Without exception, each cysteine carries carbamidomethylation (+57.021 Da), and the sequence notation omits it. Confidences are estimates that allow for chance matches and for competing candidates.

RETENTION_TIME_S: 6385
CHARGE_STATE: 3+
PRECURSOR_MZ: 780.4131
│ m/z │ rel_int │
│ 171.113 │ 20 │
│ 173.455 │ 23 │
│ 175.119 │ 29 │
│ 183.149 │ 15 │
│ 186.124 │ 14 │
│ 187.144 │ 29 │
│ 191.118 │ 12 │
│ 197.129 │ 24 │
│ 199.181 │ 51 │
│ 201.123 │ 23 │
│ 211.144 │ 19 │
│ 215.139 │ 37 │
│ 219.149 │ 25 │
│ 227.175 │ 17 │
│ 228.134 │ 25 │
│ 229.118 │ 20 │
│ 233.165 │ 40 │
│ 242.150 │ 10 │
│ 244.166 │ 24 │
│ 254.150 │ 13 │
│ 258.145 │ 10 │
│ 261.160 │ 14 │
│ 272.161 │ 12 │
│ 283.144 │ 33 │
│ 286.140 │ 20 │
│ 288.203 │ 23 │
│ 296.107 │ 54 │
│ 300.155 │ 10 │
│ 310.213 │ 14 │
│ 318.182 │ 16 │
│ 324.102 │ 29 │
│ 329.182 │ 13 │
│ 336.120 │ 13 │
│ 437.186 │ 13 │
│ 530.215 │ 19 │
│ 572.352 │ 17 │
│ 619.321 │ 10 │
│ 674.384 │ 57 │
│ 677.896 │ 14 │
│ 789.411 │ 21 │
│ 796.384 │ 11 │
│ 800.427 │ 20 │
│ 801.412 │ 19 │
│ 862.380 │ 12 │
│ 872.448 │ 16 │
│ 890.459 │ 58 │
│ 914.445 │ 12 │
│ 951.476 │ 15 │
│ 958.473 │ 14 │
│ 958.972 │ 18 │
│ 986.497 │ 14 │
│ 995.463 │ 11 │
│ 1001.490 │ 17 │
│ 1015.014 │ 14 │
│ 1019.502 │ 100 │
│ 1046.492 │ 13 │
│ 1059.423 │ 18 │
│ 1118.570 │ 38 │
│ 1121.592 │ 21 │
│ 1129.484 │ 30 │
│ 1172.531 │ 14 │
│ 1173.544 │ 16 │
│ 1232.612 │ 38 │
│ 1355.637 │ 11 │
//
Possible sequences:
1) IIGDLPIYVATHSADTWQNPK | 50%
Observed mass: 2338.217 Da
Marked peaks: y2 244.166, y9 1046.492, y12 1355.637, b2 227.175, y18-H2O++ 1019.502, a2 199.181

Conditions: The sample analysed here came from Fusobacterium nucleatum subsp. nucleatum ATCC 23726. Experimental condition: strain: ATCC 23726; material: cells; genome: NZ_CP028109.1. The digest was prepared with trypsin. Data were collected with HCD fragmentation on Orbitrap Fusion.